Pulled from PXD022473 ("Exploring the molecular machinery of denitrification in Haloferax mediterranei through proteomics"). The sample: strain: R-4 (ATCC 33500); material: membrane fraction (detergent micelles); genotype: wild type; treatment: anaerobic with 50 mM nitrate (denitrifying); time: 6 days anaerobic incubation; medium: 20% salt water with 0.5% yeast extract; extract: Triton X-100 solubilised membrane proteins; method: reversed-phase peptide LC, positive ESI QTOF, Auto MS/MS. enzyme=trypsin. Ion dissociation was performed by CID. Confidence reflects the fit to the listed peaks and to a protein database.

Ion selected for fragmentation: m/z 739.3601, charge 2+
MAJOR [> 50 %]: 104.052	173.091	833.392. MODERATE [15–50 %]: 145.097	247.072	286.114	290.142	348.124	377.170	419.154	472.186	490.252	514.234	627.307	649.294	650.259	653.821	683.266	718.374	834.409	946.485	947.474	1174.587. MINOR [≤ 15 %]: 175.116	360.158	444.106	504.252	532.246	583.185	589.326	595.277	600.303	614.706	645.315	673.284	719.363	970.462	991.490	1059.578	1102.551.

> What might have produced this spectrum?
ATMDLIDEVLSDR
Reliability: 99%

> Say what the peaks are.
imm. M	104.052
a2	145.097
b2	173.091
y1	175.116
int. MD	247.072
b3-H2O	286.114
y2	290.142
y3-NH3	360.158
y3	377.170
b4	419.154
y4	490.252
b5-H2O	514.234
b5	532.246
y5	589.326
b6-H2O	627.307
b6	645.315
y6	718.374
y7	833.392
y8	946.485
b9-H2O	970.462
y9	1059.578
y10	1174.587